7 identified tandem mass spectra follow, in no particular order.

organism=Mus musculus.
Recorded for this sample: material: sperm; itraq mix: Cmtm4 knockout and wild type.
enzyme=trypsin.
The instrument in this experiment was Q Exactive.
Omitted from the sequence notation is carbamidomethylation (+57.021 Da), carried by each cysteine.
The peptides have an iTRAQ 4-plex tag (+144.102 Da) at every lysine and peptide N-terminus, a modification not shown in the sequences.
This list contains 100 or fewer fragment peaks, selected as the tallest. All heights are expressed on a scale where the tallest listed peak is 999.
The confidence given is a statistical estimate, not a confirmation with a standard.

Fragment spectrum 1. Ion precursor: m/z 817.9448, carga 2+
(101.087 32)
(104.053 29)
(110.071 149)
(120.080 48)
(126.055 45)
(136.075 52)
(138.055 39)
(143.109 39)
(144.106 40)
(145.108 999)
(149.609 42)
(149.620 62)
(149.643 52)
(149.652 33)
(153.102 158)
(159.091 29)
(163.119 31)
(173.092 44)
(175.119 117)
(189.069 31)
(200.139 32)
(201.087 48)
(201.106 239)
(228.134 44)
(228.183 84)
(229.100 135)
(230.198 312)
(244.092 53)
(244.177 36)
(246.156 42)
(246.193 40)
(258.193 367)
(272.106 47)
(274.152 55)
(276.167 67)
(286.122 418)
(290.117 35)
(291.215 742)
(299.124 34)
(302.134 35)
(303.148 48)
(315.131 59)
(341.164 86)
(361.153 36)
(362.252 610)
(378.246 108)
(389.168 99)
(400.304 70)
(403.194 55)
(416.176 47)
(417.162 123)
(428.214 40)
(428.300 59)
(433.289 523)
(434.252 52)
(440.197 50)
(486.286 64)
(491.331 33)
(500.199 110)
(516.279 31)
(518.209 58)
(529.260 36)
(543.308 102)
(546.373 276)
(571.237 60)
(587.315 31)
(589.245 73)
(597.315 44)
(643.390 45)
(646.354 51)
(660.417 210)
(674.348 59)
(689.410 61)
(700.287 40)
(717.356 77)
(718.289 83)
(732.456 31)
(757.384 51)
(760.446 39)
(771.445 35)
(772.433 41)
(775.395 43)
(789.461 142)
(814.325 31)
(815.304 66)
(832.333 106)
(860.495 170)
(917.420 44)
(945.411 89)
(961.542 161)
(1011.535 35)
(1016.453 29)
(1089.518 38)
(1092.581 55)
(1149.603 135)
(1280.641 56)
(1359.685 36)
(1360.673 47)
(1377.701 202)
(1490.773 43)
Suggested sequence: LPMGMTAENLAAK
Probability: 99%
Next best: none close
Protein: 3-ketoacyl-CoA thiolase, mitochondrial (Acaa2, Q8BWT1)
Position in protein: 159-171
Organism: Mus musculus
Peak identities:
ion	m/z
y1 +K	291.22
y2 +A	362.25
y3 +A	433.29
y4 +L	546.37
y5 +N	660.42
y6 +E	789.46
y7 +A	860.50
y8 +T	961.54
y9 +M	1092.58
y10 +G	1149.60
y11 +M	1280.64
y12 +P	1377.70
b1 +L	258.19
b3 +PM	486.29
b4 +G	543.31
b5 +M	674.35
b6 +T	775.40
b9 +AEN	1089.52
y5-NH3	643.39
y6-H2O	771.45
y6-NH3	772.43
y12-H2O	1359.69
y12-NH3	1360.67
b6-H2O	757.38
a1	230.20
a5	646.35
internal-TA	173.09
internal-MG	189.07
internal-NL-CO	200.14
internal-AE	201.09
internal-PM-CO	201.11
internal-NL	228.13
internal-PM	229.10
internal-EN	244.09
internal-GMT-H2O	272.11
internal-PMG	286.12
internal-GMT	290.12
internal-TAE	302.13
internal-AEN	315.13
internal-GMTA	361.15
internal-TAEN	416.18
internal-PMGM	417.16
internal-AENL	428.21
internal-PMGMT	518.21
internal-PMGMTA	589.25
immonium M	104.05
whole tag	145.11

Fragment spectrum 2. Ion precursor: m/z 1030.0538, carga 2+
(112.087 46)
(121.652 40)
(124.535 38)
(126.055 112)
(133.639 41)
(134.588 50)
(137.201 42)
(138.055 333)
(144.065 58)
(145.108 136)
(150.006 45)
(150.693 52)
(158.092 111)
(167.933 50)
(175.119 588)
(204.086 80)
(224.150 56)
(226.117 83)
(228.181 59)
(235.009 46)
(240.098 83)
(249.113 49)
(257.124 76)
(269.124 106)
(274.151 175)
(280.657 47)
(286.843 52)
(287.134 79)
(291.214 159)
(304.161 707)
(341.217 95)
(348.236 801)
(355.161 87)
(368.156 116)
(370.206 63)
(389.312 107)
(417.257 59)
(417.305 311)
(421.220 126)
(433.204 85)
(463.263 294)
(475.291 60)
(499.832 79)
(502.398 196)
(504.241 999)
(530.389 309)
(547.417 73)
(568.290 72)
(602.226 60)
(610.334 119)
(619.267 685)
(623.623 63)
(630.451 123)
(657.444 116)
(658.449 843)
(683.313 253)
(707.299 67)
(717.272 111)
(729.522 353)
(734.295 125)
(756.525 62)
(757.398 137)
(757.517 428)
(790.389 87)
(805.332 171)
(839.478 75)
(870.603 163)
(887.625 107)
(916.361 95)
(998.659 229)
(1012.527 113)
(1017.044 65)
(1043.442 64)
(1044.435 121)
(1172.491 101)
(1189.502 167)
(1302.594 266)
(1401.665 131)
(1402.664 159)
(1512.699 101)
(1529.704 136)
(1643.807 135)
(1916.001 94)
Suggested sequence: KIQVLQQQADDAEER
Probability: 99%
Next best: none close
Peak identities:
ion	m/z
y1 +R	175.12
y2 +E	304.16
y3 +E	433.20
y4 +A	504.24
y5 +D	619.27
y6 +D	734.30
y7 +A	805.33
y10 +QQQ	1189.50
y11 +L	1302.59
y12 +V	1401.67
b1 +K	417.31
b2 +I	530.39
b3 +Q	658.45
b4 +V	757.52
b5 +L	870.60
b6 +Q	998.66
y1-NH3	158.09
y2-NH3	287.13
y6-NH3	717.27
y8-NH3	916.36
y9-H2O	1043.44
y10-NH3	1172.49
y13-NH3	1512.70
a1	389.31
a2	502.40
a3	630.45
a4	729.52
internal-QQ	257.12
internal-IQV	341.22
internal-LQQ	370.21
immonium R-NH3	112.09
whole tag	145.11
y12 isotope	1402.66

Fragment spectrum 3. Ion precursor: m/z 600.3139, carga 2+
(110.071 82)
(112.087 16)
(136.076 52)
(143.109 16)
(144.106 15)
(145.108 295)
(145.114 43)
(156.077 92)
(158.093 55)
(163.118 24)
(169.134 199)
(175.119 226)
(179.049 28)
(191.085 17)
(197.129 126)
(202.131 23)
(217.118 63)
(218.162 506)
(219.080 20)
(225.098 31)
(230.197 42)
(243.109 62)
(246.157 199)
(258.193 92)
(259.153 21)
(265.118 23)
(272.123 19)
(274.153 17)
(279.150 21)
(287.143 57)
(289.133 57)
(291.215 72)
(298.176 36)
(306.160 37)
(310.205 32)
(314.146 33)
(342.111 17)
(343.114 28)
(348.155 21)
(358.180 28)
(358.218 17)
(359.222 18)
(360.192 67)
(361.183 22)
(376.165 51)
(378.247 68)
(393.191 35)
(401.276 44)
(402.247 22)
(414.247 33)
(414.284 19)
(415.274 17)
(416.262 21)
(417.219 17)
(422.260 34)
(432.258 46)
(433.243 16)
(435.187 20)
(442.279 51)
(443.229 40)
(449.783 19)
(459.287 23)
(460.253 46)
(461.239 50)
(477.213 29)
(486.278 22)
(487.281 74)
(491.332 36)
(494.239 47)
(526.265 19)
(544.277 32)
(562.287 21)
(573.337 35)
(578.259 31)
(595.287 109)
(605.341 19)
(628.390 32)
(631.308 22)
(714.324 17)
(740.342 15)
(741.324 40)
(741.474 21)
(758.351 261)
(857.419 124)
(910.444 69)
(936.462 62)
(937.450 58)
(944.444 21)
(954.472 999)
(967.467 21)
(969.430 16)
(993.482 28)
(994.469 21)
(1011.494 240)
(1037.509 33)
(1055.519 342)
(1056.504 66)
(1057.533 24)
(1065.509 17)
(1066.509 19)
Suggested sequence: TPVYTTSMR
Probability: 99%
Next best: none close
Protein: Dynein, axonemal, heavy chain 10 (Dnah10, D3YYQ8)
Position in protein: 4548-4556
Organism: Mus musculus
Peak identities:
ion	m/z
y1 +R	175.12
y2 +M	306.16
y3 +S	393.19
y4 +T	494.24
y5 +T	595.29
y6 +Y	758.35
y7 +V	857.42
y8 +P	954.47
b1 +T	246.16
b3 +PV	442.28
b4 +Y	605.34
y1-NH3	158.09
y2-NH3	289.13
y3-NH3	376.17
y4-NH3	477.21
y5-NH3	578.26
y6-H2O	740.34
y6-NH3	741.32
y8-H2O	936.46
y8-NH3	937.45
a1	218.16
a3	414.28
internal-PV-CO	169.13
internal-SM-CO	191.09
internal-PV	197.13
internal-SM	219.08
internal-YT	265.12
internal-PVY	360.19
internal-PVYT	461.24
internal-PVYTT	562.29
immonium R-NH3	112.09
immonium Y	136.08
whole tag	145.11

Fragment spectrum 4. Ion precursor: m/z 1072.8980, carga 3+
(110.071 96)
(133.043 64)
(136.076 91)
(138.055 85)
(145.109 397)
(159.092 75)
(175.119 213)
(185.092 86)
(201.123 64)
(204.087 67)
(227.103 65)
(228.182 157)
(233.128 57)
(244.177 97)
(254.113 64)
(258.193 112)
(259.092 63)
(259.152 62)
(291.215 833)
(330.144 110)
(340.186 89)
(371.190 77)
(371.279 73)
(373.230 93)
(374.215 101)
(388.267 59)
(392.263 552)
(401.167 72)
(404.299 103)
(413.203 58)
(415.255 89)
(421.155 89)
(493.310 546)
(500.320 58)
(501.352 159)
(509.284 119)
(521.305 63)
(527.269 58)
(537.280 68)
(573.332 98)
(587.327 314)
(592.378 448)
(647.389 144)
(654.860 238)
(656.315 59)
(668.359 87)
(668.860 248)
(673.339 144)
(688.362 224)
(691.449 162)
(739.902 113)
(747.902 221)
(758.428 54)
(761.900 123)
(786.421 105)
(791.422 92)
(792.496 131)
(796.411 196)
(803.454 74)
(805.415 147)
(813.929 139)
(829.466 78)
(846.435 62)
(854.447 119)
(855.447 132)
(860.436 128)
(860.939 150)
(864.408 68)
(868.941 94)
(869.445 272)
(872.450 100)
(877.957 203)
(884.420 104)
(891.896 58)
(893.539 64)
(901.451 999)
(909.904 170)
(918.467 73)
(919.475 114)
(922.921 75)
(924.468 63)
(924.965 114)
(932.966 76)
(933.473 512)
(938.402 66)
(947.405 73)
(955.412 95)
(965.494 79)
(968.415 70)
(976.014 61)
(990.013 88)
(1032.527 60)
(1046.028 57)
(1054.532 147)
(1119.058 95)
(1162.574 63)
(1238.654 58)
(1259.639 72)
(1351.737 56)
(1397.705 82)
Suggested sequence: NREELDKYWSQQIEESTTVVTTK
Probability: 99%
Next best: none close
Protein: Keratin, type I cytoskeletal 18 (Krt18, P05784)
Position in protein: 256-278
Organism: Mus musculus
Peak identities:
ion	m/z
y1 +K	291.22
y2 +T	392.26
y3 +T	493.31
y4 +V	592.38
y5 +V	691.45
y6 +T	792.50
y7 +T	893.54
y10 +EES	1238.65
y11 +I	1351.74
b1 +N	259.15
b2 +R	415.26
b4 +EE	673.34
b5 +L	786.42
b6 +D	901.45
b7^2+ +K	587.33
b8^2+ +Y	668.86
b9^2+ +W	761.90
b10^2+ +S	805.42
b11^2+ +Q	869.45
b12^2+ +Q	933.47
b13^2+ +I	990.01
b14^2+ +E	1054.53
b15^2+ +E	1119.06
b16^2+ +S	1162.57
b3-NH3	527.27
b4-NH3	656.32
b6-NH3	884.42
b10-H2O^2+	796.41
b11-H2O^2+	860.44
b11-NH3^2+	860.94
b12-H2O^2+	924.47
b12-NH3^2+	924.97
b14-NH3^2+	1046.03
a5	758.43
internal-TV	201.12
internal-EE	259.09
internal-QIE	371.19
immonium Y	136.08
immonium W	159.09
whole tag	145.11

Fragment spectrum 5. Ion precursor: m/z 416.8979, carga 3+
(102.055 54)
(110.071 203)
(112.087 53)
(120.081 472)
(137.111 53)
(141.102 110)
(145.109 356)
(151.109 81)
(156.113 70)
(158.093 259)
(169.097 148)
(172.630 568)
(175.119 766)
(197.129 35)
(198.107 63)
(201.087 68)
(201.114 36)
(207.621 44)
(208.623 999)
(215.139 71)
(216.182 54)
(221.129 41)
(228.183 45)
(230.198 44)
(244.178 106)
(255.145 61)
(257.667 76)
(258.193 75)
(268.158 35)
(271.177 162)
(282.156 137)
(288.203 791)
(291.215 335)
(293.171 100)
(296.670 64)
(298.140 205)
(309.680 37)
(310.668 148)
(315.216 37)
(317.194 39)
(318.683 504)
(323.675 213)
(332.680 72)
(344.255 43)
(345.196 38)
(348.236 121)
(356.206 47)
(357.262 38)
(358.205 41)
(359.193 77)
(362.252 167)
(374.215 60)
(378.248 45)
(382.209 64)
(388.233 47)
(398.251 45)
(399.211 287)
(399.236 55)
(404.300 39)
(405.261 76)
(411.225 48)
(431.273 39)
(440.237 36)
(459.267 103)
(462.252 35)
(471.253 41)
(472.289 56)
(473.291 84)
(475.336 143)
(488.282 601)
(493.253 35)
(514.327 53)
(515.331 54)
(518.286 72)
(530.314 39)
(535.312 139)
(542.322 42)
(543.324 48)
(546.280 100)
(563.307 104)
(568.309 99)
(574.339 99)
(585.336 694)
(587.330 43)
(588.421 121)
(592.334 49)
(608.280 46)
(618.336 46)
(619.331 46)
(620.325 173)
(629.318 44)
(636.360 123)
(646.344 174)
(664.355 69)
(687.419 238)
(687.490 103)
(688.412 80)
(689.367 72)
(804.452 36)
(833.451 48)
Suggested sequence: RDFTPAELR
Probability: 99%
Next best: none close
Protein: Membrane-associated progesterone receptor component 1 (Pgrmc1, O55022)
Position in protein: 71-79
Organism: Mus musculus
Peak identities:
ion	m/z
y1 +R	175.12
y2 +L	288.20
y4 +AE	488.28
y5 +P	585.34
y5^2+	293.17
y7 +FT	833.45
b1^2+ +R	151.11
b2^2+ +D	208.62
b3 +F	563.31
b3^2+	282.16
b4 +T	664.36
b4^2+	332.68
y1-NH3	158.09
y2-NH3	271.18
y3-H2O	399.24
y4-NH3	471.25
y5-NH3	568.31
b2-NH3	399.21
b3-NH3	546.28
b4-H2O	646.34
b4-H2O^2+	323.68
a3	535.31
a4	636.36
p-NH3^3+	411.23
internal-PA-CO	141.10
internal-PA	169.10
internal-AE	201.09
internal-PAE	298.14
immonium E	102.06
immonium R-NH3	112.09
immonium F	120.08
whole tag	145.11

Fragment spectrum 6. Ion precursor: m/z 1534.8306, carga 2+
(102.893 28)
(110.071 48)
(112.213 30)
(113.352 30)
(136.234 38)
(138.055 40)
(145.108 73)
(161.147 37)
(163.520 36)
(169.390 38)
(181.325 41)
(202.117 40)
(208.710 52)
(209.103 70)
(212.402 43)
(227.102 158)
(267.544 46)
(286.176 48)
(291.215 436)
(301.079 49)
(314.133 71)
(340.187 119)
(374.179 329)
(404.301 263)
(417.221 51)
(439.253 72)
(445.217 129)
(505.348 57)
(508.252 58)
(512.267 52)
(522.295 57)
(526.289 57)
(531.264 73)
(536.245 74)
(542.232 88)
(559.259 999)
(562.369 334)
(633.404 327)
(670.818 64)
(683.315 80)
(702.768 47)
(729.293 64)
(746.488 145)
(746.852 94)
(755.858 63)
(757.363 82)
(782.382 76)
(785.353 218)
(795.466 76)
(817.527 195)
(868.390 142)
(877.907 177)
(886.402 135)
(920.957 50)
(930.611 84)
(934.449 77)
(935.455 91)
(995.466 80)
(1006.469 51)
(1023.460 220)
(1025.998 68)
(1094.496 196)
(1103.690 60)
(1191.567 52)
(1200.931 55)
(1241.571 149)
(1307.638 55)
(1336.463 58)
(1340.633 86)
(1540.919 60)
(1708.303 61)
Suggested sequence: NDANPETHAFVTSPEIVTALAIAGTLK
Probability: 99%
Next best: none close
Protein: Aconitate hydratase, mitochondrial (Aco2, Q99KI0)
Position in protein: 480-506
Organism: Mus musculus
Peak identities:
ion	m/z
y1 +K	291.22
y2 +L	404.30
y3 +T	505.35
y4 +G	562.37
y5 +A	633.40
y6 +I	746.49
y7 +A	817.53
y8 +L	930.61
b2 +ND	374.18
b3 +A	445.22
b4 +N	559.26
b6 +PE	785.35
b7 +T	886.40
b8 +H	1023.46
b9 +A	1094.50
b10 +F	1241.57
b11 +V	1340.63
b15^2+	877.91
b16^2+ +I	934.45
b4-NH3	542.23
b7-H2O	868.39
b13-H2O^2+	755.86
b18-NH3^2+	1026.00
a3	417.22
a4	531.26
a6	757.36
a8	995.47
internal-HA	209.10
internal-PE	227.10
internal-TAL	286.18
internal-SPE	314.13
internal-PEI	340.19
internal-PEIV	439.25
internal-PETHA	536.25
internal-PETHAF	683.32
immonium H	110.07
whole tag	145.11

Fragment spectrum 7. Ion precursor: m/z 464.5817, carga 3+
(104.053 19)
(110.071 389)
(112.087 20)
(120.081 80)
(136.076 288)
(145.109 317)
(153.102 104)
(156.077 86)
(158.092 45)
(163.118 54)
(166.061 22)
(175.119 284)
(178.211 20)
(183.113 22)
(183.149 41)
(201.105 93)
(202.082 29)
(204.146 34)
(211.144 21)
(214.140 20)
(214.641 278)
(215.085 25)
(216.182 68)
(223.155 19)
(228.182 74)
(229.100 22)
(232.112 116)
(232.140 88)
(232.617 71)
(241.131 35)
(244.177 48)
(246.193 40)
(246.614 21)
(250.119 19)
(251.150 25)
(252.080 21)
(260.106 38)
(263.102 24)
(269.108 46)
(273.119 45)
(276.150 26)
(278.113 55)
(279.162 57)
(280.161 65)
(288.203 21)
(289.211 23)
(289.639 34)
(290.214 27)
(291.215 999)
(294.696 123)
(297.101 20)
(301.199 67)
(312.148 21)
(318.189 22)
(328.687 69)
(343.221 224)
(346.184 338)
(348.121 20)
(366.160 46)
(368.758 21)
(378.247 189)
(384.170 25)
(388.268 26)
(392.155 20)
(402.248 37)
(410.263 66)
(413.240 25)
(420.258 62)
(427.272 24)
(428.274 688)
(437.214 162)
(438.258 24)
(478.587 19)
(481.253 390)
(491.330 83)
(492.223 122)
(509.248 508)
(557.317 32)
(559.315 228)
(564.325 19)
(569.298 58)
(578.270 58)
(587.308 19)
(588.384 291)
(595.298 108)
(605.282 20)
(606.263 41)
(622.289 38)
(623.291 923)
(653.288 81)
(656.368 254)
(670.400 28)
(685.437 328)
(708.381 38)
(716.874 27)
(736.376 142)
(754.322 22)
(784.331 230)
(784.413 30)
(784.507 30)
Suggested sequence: SNYNLPMHK
Probability: 99%
Next best: none close
Protein: Large ribosomal subunit protein uL4 (Rpl4, Q9D8E6)
Position in protein: 275-283
Organism: Mus musculus
Peak identities:
ion	m/z
y1 +K	291.22
y2 +H	428.27
y2^2+	214.64
y3 +M	559.32
y3^2+	280.16
y4 +P	656.37
y4^2+	328.69
b1 +S	232.14
b2 +N	346.18
b3 +Y	509.25
b4 +N	623.29
b5 +L	736.38
y2-H2O	410.26
b3-NH3	492.22
b4-H2O	605.28
b4-NH3	606.26
a1	204.15
a2	318.19
a3	481.25
a4	595.30
a5	708.38
internal-LP-CO	183.15
internal-PM-CO	201.11
internal-LP	211.14
internal-PM	229.10
internal-NY-CO	250.12
internal-MH	269.11
internal-NY	278.11
internal-PMH	366.16
internal-NYN	392.16
immonium M	104.05
immonium H	110.07
immonium Y	136.08
whole tag	145.11